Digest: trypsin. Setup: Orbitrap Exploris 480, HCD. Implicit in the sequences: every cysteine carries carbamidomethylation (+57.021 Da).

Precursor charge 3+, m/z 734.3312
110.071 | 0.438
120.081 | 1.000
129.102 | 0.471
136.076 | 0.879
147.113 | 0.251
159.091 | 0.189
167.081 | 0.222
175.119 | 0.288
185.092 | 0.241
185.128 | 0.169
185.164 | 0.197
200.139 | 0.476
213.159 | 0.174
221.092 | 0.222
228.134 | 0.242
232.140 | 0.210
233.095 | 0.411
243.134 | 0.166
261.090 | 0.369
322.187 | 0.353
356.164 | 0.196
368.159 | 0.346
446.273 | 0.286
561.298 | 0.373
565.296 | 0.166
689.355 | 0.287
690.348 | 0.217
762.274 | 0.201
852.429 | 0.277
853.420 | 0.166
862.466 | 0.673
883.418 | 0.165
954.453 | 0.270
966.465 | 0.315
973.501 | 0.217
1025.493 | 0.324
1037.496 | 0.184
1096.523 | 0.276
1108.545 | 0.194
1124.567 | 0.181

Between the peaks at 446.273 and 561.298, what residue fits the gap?
The spacing of 115.025 matches aspartate (D), whose residue mass is 115.027.

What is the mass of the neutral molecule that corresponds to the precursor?
The neutral mass is 2199.972 Da, from (m/z − 1.00728) × 3.

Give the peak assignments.
175.119 y(1) +R | 232.140 y(2) +G | 446.273 y(4) +TI | 561.298 y(5) +D | 689.355 y(6) +Q | 852.429 y(7) +Y | 966.465 y(8) +N | 1037.496 y(9) +A | 1108.545 y(10) +A | 261.090 b(2) +EM | 762.274 b(6)-H2O | 233.095 a(2) | 185.128 internal-AL | 243.134 internal-LE | 120.081 F immonium | 136.076 Y immonium

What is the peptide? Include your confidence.
EMEENFALEAANYQDTIGR (0.99)

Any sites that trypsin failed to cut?
No site was missed.

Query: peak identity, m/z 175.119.
What appears at m/z 175.119 is y(1), namely the last residue (R), charge 1+.